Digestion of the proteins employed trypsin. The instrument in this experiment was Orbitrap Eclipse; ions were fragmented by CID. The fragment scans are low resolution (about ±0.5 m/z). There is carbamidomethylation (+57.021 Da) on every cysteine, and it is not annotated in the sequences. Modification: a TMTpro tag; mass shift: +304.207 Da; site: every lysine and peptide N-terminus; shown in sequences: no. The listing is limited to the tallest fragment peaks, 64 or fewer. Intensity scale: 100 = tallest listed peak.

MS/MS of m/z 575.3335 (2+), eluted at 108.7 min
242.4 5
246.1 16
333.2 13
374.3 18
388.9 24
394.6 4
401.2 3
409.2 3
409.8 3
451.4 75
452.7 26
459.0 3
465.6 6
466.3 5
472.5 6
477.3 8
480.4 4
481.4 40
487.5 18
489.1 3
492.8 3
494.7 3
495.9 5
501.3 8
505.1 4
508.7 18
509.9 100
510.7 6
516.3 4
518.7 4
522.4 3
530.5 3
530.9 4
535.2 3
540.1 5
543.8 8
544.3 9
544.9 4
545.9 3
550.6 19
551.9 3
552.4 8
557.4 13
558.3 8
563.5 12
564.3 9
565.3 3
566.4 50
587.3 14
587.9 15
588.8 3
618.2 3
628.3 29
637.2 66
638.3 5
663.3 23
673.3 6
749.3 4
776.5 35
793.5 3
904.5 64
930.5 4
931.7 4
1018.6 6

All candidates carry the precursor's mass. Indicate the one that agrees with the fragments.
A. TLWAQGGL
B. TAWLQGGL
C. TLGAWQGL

B
b and y ions with a match: 5 for A, 9 for B and 1 for C.

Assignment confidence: very high, 99%
Assigned peaks:
246.1  y3
374.3  y4
477.3  b2
487.5  y5
566.4  parent-18^2+
663.3  b3
673.3  y6
776.5  b4
904.5  b5
1018.6  b7